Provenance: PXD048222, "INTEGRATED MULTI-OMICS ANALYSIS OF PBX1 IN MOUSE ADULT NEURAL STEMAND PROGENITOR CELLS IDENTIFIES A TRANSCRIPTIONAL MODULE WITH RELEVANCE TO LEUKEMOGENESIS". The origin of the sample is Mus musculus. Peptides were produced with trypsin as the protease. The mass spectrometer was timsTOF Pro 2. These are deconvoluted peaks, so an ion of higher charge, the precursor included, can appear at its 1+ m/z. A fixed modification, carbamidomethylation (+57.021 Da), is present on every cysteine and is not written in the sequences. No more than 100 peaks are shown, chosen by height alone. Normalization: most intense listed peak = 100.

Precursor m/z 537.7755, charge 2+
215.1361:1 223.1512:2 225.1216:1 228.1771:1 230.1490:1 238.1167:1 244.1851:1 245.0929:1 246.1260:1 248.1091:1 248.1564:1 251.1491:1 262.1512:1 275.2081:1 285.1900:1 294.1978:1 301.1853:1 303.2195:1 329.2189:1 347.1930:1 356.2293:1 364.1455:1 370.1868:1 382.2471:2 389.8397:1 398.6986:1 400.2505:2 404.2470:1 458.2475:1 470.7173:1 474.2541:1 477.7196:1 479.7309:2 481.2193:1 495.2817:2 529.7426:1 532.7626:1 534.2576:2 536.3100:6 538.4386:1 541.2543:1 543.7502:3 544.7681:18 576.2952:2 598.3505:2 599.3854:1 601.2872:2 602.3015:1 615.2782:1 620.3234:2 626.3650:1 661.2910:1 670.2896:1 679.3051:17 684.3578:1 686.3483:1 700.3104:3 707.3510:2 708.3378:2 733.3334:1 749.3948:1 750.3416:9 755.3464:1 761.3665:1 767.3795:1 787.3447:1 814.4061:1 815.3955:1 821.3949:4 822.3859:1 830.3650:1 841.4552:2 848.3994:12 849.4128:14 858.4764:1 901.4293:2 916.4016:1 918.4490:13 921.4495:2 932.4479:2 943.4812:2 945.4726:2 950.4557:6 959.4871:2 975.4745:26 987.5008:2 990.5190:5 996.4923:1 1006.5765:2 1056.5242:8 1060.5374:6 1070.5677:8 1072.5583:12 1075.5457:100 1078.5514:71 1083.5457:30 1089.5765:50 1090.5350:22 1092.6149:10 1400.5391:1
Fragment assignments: 275.2081 is y2 | 404.2470 is y3 | 479.7309 is y9-NH3++ | 620.3234 is y5 | 707.3510 is y6 | 821.3949 is y7 | 901.4293 is y8-NH3 | 918.4490 is y8 | 975.4745 is y9
Rank 1: VGPNSSEEKK
Reliability: 90%
Molecular formula: C44H75N13O18; Monoisotopic mass: 1073.5353 Da; Precursor mass error: +1.1 ppm; Share of listed intensity explained: 10%; Cleavages seen: 7 of 9; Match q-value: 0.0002; Protein: Fragile X messenger ribonucleoprotein 1 (Fmr1, P35922); Location: 345-354; Observed mass: 1073.536 Da